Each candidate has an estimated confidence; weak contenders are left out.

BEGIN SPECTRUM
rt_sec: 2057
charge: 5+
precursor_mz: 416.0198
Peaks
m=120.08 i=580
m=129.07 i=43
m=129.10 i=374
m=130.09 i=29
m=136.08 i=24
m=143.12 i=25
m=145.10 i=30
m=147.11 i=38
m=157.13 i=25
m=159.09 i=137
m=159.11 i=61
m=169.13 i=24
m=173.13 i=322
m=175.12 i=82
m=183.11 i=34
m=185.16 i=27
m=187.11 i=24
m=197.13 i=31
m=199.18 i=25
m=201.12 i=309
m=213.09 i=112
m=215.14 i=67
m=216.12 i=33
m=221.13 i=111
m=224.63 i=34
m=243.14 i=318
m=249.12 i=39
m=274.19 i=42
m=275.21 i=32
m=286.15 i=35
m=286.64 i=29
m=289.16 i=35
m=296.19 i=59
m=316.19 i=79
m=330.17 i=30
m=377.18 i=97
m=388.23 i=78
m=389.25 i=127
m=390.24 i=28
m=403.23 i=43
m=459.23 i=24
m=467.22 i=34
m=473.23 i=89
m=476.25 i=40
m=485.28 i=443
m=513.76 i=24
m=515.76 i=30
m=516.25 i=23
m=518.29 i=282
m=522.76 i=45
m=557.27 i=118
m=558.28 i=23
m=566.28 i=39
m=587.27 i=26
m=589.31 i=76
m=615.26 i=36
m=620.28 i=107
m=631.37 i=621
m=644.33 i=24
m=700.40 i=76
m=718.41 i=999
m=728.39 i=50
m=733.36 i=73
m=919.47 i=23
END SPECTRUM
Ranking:
- LSGLGHAHD[+57.0215]LVSVIDDDKK (confidence 15%)
- LSGLGHAH[+57.0215]DLVSVIDDDKK (confidence 10%)
- LSGLGH[+57.0215]AHDLVSVIDDDKK (confidence 10%)
- none of these (confidence 65%)
Neutral mass: 2075.063 Da
Marked peaks (top candidate): y1 = 147.11, y2 = 275.21, y3 = 390.24, y5 = 620.28, y6 = 733.36, y8 = 919.47, b2 = 201.12, b9++ = 473.23, y1-H2O = 129.10, y1-NH3 = 130.09, y3-NH3++ = 187.11, b2-H2O = 183.11, a2 = 173.13

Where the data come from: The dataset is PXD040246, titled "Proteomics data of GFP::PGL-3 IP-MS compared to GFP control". Sample from Caenorhabditis elegans. Recorded for this sample: material: embryos; treatment: heat stress (26 °C); extract: GFP-Trap immunoprecipitation. Cleaved with trypsin. Fragmentation by HCD; spectra measured on Orbitrap Exploris 480.